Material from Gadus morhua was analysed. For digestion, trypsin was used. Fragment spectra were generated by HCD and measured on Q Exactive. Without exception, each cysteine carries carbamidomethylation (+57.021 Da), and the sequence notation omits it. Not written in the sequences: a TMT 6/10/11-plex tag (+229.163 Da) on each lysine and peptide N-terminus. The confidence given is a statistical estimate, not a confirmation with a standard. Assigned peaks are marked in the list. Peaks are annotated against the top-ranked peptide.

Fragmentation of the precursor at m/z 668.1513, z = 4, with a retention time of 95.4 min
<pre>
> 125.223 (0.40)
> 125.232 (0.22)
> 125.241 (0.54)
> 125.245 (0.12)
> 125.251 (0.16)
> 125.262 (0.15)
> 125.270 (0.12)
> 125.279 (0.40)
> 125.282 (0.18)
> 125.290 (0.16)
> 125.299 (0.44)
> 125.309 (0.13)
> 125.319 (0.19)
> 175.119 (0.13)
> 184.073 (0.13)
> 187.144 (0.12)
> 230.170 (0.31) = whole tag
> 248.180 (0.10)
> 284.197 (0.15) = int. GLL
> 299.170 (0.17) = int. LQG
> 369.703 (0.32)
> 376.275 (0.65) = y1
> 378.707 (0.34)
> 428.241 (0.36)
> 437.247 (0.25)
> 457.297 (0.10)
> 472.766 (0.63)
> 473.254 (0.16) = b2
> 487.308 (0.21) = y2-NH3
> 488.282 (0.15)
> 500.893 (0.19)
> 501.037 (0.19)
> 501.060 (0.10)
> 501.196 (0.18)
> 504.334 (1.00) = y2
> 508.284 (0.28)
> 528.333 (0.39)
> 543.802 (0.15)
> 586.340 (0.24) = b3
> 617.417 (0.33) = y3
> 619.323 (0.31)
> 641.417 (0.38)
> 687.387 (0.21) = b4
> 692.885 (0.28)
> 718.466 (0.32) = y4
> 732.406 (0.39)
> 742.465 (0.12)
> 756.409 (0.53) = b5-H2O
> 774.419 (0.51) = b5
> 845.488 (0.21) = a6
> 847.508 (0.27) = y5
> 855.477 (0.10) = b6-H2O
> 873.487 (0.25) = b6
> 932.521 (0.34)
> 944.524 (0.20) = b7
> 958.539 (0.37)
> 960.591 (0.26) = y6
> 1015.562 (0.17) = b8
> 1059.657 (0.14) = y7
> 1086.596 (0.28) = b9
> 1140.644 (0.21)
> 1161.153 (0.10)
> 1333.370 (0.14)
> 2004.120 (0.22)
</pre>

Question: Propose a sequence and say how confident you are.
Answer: DQLTSVAAALQGLLVLETLQK
Probability: 99%

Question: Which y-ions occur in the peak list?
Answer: y1, y2, y3, y4, y5, y6 and y7.

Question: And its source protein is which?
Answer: C-type lectin domain-containing protein (A0A8C5ACS5), residues 226 to 246.

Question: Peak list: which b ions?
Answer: b2, b3, b4, b5, b6, b7, b8 and b9.